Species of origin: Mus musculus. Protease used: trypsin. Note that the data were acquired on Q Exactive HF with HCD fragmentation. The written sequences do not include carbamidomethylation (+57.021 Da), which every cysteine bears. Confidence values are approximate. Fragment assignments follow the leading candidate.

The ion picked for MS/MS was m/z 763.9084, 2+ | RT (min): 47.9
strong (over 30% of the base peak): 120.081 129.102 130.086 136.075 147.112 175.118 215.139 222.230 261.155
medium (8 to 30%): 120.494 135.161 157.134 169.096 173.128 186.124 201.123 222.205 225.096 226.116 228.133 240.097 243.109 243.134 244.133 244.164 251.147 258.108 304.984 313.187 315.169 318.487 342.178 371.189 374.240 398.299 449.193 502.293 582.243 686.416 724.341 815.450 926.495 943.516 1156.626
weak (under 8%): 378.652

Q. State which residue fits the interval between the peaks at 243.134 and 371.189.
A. The step is 128.055; glutamine (Q) has residue mass 128.059 and matches it.

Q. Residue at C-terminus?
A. Lysine, symbol K.

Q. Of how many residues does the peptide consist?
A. Length: 13 residues.

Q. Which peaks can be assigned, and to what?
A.
- 147.11: y1
- 261.16: y2
- 374.24: y3
- 502.29: y4
- 686.42: y6
- 815.45: y7
- 943.52: y8
- 1156.63: y10
- 243.13: b2
- 371.19: b3
- 129.10: y1-H2O
- 130.09: y1-NH3
- 244.13: y2-NH3
- 926.50: y8-NH3
- 215.14: a2
- 313.19: internal AIQ
- 342.18: internal QNV

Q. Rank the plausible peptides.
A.
1. LEQNVQEAIQLNK	0.99

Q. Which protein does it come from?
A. Coiled-coil domain-containing protein 73 (Ccdc73, Q8CDM4), residues 186 to 198.

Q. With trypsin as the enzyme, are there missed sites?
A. No missed sites.